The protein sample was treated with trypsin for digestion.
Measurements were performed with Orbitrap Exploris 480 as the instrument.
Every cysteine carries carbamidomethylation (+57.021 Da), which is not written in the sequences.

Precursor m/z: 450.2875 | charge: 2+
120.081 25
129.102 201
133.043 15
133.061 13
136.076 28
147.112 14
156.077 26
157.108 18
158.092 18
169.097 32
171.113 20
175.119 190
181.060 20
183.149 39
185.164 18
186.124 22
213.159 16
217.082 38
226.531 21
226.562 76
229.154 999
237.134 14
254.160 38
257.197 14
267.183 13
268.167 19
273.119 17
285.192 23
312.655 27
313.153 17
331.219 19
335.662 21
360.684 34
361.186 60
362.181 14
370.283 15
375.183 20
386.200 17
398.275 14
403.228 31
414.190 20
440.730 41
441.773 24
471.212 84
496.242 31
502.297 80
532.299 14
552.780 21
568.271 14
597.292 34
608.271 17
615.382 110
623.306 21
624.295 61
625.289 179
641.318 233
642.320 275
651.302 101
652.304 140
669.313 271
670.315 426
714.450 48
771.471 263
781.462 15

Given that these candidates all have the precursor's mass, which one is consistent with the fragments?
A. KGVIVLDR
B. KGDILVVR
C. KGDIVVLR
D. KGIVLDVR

Best fit: A

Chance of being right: 0.99
Identified fragments: 175.119 [y1], 403.228 [y3], 502.297 [y4], 615.382 [y5], 714.450 [y6], 771.471 [y7], 186.124 [b2], 285.192 [b3], 398.275 [b4], 157.108 [y1-H2O], 158.092 [y1-NH3], 273.119 [y2-NH3], 386.200 [y3-NH3], 169.097 [b2-NH3], 267.183 [b3-H2O], 268.167 [b3-NH3], 257.197 [a3], 370.283 [a4], 441.773 [precursor-NH3^2]